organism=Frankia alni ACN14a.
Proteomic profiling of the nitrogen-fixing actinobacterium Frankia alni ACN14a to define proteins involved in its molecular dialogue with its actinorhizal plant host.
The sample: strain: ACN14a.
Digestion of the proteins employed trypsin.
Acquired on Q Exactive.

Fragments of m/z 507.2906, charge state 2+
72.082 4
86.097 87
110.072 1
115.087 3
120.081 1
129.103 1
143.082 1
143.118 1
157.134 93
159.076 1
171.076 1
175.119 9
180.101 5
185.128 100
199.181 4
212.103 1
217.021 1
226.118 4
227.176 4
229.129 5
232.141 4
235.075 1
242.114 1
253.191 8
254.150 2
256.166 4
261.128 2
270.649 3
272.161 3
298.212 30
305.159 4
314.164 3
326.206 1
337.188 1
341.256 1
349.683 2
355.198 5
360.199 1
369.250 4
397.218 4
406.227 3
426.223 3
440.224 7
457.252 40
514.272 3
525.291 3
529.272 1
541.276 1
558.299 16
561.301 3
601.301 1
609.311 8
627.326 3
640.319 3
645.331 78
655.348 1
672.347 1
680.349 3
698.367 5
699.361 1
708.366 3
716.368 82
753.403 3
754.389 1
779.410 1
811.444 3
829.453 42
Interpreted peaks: 175.119 y1, 232.141 y2, 360.199 y3, 457.252 y4, 558.299 y5, 645.331 y6, 716.368 y7, 829.453 y8, 185.128 b2, 298.212 b3, 369.250 b4, 440.224 y4-NH3, 541.276 y5-NH3, 270.649 y5-H2O^2, 627.326 y6-H2O, 314.164 y6-H2O^2, 349.683 y7-H2O^2, 811.444 y8-H2O, 406.227 y8-H2O^2, 157.134 a2, 341.256 a4, 159.076 internal-AS, 199.181 internal-LL-CO, 226.118 internal-PQ, 227.176 internal-LL, 254.150 internal-LAS-H2O, 272.161 internal-LAS, 86.097 L/I immonium
Likeliest peptide: ALLASTPQGR
Confidence in the match: confident
Mods: none | Explained intensity: 86% | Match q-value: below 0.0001